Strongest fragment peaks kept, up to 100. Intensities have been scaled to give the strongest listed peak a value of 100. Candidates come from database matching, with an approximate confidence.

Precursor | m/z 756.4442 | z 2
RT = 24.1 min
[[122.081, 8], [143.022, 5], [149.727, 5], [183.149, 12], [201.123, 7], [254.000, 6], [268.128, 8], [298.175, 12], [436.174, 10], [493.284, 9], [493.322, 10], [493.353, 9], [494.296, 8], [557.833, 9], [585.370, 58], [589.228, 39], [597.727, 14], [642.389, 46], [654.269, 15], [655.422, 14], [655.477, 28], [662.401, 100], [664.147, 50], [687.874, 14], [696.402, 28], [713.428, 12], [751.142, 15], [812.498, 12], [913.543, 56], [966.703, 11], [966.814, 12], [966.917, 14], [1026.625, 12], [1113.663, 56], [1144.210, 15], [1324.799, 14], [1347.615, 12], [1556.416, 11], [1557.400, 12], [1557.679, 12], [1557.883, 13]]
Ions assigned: y5 (585.370); y6 (713.428); y7 (812.498); y8 (913.543); y9 (1026.625); y10 (1113.663); y12++ (662.401); y6-NH3 (696.402); b3-H2O (268.128); internal LS (201.123); internal PLS (298.175)
Peptide matches:
#1 STPLSLTVQPVNKK - 99%
Modifications: none
Calculated monoisotopic mass: 1510.8719 Da
Share of listed intensity explained: 45%
Bonds covered: 7 of 13
Order not shown by the fragments: S1-T2, P3-L4, P10-K14

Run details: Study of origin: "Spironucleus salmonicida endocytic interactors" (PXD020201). Sample source (organism): Spironucleus salmonicida. The sample: extract: native anti-HA co-immunoprecipitation eluate. Digested with trypsin. Data acquired on Orbitrap Fusion Lumos.